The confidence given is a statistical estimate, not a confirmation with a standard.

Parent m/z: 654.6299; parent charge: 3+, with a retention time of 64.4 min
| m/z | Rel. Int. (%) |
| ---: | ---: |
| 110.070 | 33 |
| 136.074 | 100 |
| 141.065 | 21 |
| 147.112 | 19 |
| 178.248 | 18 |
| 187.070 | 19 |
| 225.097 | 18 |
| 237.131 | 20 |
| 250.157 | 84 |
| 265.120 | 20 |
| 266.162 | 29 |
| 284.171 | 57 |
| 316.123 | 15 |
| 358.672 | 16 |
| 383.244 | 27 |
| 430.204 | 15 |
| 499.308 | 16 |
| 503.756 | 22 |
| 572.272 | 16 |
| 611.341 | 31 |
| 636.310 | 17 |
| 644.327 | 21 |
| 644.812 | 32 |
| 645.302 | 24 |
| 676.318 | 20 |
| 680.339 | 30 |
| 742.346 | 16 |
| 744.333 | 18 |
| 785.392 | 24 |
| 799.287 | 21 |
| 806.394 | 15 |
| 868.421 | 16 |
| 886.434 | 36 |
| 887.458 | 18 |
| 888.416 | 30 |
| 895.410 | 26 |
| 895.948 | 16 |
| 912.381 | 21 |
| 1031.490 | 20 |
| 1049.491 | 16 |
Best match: ADYESHN[-17.0265]LYTC[+71.0371]EVVHK [35%]
Fragment assignments:
y1: 147.112
y2: 284.171
y3: 383.244
y5: 611.341
y6: 785.392
y7: 886.434
y8: 1049.491
y12^2+: 742.346
y14^2+: 888.416
b2: 187.070
y7-H2O: 868.421
y8-H2O: 1031.490
int SH: 225.097
int VH: 237.131
immonium H: 110.070
immonium Y: 136.074

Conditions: Enzyme used for proteolysis: trypsin. The experiment used HCD for fragmentation.